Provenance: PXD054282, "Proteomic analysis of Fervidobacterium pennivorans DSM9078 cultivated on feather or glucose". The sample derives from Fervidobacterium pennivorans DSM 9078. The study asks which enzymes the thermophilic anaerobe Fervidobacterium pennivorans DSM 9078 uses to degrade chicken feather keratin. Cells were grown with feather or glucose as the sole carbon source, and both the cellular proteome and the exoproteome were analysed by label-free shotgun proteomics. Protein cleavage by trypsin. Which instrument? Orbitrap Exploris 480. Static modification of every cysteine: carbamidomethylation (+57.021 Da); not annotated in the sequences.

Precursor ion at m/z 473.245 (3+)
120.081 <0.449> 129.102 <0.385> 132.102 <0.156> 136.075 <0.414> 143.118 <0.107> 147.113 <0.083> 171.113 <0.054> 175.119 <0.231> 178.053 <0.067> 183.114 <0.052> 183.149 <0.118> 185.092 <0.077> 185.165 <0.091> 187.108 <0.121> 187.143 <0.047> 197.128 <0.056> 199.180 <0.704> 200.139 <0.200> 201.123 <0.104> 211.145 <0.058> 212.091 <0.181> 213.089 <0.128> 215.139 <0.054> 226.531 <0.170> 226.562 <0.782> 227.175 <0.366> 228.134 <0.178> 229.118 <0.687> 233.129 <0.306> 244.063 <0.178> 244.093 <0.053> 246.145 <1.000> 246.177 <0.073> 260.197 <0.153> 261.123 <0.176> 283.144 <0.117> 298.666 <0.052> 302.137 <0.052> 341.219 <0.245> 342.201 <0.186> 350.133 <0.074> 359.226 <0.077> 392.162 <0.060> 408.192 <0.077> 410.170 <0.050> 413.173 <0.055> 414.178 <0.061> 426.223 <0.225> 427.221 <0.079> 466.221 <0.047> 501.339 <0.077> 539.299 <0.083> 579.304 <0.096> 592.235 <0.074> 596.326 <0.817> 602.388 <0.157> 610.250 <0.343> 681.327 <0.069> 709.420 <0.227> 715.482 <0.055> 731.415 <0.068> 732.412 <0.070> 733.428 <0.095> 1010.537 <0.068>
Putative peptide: PYFSDVIGINHR
P(correct): 0.99
Also possible: -
Mods: none | Calculated mass: 1416.7150 Da | Bond coverage: 7 of 11 | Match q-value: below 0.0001 | Species: Fervidobacterium pennivorans
Fragment ions:
y1 175.119
y3 426.223
y4 539.299
y5 596.326
y5^2+ 298.666
y9 1010.537
y10^2+ 579.304
b2 261.123
b3 408.192
b5 610.250
b5-H2O 592.235
a2 233.129
internal-SDV 302.137
internal-FSD 350.133
immonium F 120.081
immonium Y 136.075